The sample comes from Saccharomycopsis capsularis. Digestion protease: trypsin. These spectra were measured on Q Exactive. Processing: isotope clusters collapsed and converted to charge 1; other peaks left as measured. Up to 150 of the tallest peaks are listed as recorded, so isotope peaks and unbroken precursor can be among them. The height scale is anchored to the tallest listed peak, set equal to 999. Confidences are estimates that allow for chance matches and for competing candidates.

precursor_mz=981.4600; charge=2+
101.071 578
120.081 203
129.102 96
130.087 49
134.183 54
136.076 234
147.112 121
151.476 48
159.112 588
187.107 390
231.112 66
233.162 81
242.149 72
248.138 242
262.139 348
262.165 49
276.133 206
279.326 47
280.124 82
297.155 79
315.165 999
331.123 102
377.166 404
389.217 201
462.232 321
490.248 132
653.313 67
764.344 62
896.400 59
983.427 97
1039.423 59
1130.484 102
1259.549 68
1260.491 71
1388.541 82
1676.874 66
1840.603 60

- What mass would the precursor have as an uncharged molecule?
  1960.905 Da, from (m/z − 1.00728) × 2.

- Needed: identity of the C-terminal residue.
  Lysine, written K.

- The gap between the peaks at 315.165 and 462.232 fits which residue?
  Gap 147.067: phenylalanine (F), residue mass 147.068.

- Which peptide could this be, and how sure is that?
  SVQFLEQFSDQYIDDK (99%)

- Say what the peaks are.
  101.071 imm Q
120.081 imm F
129.102 y1-H2O
130.087 y1-NH3
136.076 imm Y
147.112 y1
159.112 a2
187.107 b2
248.138 internal QF-CO
262.139 y2
276.133 internal QF
297.155 b3-H2O
315.165 b3
331.123 internal SDQ
377.166 y3
389.217 internal QFL
462.232 b4
490.248 y4
653.313 y5
764.344 y6-NH3
896.400 y7
983.427 y8
1130.484 y9

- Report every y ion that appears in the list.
  y1, y2, y3, y4, y5, y7, y8 and y9.

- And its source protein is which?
  RuvB-like helicase (DASC09_017890, A0AAV5QIB0, Saccharomycopsis crataegensis), residues 433 to 448.

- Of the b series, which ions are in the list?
  b2, b3 and b4.